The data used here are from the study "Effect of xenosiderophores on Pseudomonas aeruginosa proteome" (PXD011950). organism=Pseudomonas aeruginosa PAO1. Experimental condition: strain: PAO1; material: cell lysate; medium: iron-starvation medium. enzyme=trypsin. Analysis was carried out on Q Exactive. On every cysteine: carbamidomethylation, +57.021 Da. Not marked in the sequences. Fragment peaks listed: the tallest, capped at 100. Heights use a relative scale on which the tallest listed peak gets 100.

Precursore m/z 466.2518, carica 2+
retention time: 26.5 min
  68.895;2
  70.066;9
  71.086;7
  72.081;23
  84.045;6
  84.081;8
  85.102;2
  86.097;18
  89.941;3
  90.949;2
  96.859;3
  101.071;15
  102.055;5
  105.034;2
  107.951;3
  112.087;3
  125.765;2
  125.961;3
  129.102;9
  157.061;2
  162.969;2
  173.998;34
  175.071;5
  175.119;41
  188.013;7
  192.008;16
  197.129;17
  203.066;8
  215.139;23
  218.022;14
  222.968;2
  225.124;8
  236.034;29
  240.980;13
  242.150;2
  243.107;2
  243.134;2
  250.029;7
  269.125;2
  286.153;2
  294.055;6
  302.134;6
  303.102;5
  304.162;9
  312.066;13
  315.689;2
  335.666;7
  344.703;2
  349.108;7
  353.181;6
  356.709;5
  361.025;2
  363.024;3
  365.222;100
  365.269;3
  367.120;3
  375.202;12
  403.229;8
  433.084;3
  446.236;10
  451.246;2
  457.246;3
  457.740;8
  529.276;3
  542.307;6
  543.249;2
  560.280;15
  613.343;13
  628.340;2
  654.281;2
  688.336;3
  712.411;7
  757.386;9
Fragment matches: y6 2+ = 365.222, y1 = 175.119, imm. V = 72.081, y5-NH3 = 613.343, b7 = 757.386, y2 = 304.162, y3 = 403.229, b2 = 203.066, parent-NH3 2+ = 457.740, y6-NH3 = 712.411, b3 = 302.134, imm. E-H2O = 84.045, y4-NH3 = 542.307, y6-NH3 2+ = 356.709, imm. E = 102.055, a2 = 175.071, imm. R-NH3 = 112.087, b5 = 529.276, parent-H2O 2+ = 457.246, y5 2+ = 315.689, y2-H2O = 286.153, b6 = 628.340
Top hit: SDVARVER 95%
Mods: none; Elemental formula: C37H66N14O14; Explained intensity: 42%; Cleavages seen: 5 of 7; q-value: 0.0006; Protein match: Large ribosomal subunit protein bL35 (rpmI, Q9I0A1); Organism: Pseudomonas aeruginosa